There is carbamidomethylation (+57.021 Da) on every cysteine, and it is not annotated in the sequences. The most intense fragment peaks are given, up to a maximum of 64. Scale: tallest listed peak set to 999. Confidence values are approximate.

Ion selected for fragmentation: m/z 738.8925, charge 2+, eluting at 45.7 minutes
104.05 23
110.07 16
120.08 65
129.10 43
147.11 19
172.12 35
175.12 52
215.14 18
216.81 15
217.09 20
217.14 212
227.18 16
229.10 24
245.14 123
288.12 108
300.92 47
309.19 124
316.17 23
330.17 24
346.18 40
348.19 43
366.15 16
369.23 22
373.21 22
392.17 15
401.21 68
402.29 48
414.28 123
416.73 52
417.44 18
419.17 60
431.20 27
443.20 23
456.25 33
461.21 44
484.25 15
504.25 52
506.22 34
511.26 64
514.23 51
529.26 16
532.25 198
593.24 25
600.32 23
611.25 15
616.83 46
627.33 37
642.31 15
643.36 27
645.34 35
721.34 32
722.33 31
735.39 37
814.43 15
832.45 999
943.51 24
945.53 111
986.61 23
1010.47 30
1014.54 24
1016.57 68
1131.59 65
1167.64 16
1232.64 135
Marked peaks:
* 832.45 = y7
* 217.14 = a2
* 532.25 = b5
* 1232.64 = y11
* 245.14 = b2
* 945.53 = y8
* 288.12 = internal-TDA
* 401.21 = internal-LTDA
* 1016.57 = y9
* 1131.59 = y10
* 175.12 = y1
* 416.73 = y7++
* 504.25 = a5
* 402.29 = y3
* 616.83 = y11++
* 461.21 = b4
* 346.18 = b3
* 735.39 = y6
* 627.33 = b6-H2O
* 645.34 = b6
* 330.17 = internal-LTD
* 443.20 = b4-H2O
* 104.05 = imm M
* 217.09 = internal-TD
* 215.14 = internal-LT
* 814.43 = y7-H2O
Match: MLTDAIPSMDKVR - 0.99
PTMs: none; Matched intensity: 68%; Bonds covered: 8 of 12; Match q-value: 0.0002; Measured neutral mass: 1475.770 Da; Residues the ladder does not order: M1-L2, S8-D10, K11-V12

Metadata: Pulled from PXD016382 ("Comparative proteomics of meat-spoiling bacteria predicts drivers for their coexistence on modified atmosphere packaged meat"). Conditions of this sample: material: bacterial cells; medium: meat simulation medium; time: exponential growth phase. enzyme=trypsin. Run on Q Exactive HF-X, fragmented with HCD.